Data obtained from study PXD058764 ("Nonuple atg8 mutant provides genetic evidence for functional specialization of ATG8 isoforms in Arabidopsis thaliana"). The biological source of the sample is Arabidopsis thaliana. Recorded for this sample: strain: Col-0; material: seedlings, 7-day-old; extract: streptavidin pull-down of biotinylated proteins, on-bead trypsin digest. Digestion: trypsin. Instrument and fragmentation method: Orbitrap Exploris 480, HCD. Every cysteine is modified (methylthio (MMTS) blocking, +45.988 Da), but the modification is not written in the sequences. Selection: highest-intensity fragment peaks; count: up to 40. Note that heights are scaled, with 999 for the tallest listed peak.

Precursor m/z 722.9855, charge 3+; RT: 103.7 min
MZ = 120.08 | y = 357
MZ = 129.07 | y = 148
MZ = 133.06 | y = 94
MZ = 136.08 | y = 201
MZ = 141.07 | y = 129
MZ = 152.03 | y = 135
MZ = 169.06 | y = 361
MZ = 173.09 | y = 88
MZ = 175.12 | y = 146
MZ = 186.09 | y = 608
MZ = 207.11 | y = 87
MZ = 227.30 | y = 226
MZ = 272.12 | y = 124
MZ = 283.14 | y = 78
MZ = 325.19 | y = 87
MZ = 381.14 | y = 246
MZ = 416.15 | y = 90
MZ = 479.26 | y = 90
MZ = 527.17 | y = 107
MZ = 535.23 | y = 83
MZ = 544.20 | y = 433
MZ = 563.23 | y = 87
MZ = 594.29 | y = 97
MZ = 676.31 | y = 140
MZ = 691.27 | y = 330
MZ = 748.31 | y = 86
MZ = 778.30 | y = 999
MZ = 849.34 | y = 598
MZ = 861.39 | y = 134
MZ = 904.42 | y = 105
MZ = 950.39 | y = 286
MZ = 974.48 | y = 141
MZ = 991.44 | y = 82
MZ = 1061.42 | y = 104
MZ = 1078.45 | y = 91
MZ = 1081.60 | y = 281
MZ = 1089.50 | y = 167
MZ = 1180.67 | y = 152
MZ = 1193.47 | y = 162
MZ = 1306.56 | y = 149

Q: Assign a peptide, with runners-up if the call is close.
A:
* GQFYDHLLDQTASFYGCR	very high

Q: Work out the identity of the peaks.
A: y1 +R 175.12, y3 +GC 381.14, y4 +Y 544.20, y5 +F 691.27, y6 +S 778.30, y7 +A 849.34, y8 +T 950.39, y9 +Q 1078.45, y10 +D 1193.47, y11 +L 1306.56, y16^2 991.44, b2 +GQ 186.09, b6 748.31, b7 +L 861.39, b8 +L 974.48, b9 +D 1089.50, y4-NH3 527.17, y9-NH3 1061.42, b2-NH3 169.06, internal-TA 173.09, internal-YDH 416.15, internal-DHLL 479.26, internal-FYDH 563.23, imm F 120.08, imm Y 136.08

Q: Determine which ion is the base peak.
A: The identity of the m/z 778.30 peak is y6: the last 6 residues (SFYGCR), charge 1+.

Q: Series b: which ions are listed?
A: b2, b6, b7, b8 and b9.

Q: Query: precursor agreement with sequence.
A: The m/z should be 722.9839 in theory, so the error is +2.2 ppm.